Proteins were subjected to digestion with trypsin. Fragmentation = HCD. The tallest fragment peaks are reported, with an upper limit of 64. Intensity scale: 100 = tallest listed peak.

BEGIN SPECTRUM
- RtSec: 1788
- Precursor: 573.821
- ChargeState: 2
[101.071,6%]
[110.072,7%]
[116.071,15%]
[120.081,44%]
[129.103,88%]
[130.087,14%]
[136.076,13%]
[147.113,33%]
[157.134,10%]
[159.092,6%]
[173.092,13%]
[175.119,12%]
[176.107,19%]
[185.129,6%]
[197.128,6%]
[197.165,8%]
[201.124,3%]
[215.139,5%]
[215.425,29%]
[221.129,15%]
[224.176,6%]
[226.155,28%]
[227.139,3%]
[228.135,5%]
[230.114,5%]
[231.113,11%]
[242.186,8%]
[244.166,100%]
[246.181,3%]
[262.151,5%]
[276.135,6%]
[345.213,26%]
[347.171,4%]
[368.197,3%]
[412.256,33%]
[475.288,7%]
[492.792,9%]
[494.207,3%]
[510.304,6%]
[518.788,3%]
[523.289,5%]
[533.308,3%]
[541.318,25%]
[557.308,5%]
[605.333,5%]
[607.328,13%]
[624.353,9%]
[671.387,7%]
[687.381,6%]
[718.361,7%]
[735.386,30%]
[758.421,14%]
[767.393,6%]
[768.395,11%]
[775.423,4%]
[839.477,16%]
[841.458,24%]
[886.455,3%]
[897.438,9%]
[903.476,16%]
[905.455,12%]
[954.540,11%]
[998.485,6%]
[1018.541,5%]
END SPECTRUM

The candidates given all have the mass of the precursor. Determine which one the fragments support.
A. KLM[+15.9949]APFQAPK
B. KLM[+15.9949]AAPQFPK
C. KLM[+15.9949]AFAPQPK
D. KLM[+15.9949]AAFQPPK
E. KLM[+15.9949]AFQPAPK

Option: E; peptide: KLM[+15.9949]AFQPAPK. Per candidate, the matched b and y ions number 9 for A, 8 for B, 10 for C, 8 for D and 12 for E.

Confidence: confident
Fragment annotation: 244.166 -> y2+, 129.103 -> y1-H2O+, 120.081 -> immonium F, 412.256 -> y4+, 147.113 -> y1+, 735.386 -> b6+, 226.155 -> y2-H2O+, 841.458 -> y8-CH4SO+, 903.476 -> b8+, 839.477 -> b8-CH4SO+, 130.087 -> y1-NH3+, 758.421 -> y7+, 607.328 -> b5+, 905.455 -> y8+, 954.540 -> y9-CH4SO+, 242.186 -> b2+, 671.387 -> b6-CH4SO+, 718.361 -> b6-NH3+, 224.176 -> b2-H2O+, 687.381 -> y6+, 276.135 -> int. FQ, 101.071 -> immonium Q, 262.151 -> y5-NH3++, 523.289 -> y5-NH3+, 1018.541 -> y9+, 347.171 -> int. AFQ, 494.207 -> int. M[+15.9949]AFQ, 886.455 -> b8-NH3+, 368.197 -> b6++, 227.139 -> y2-NH3+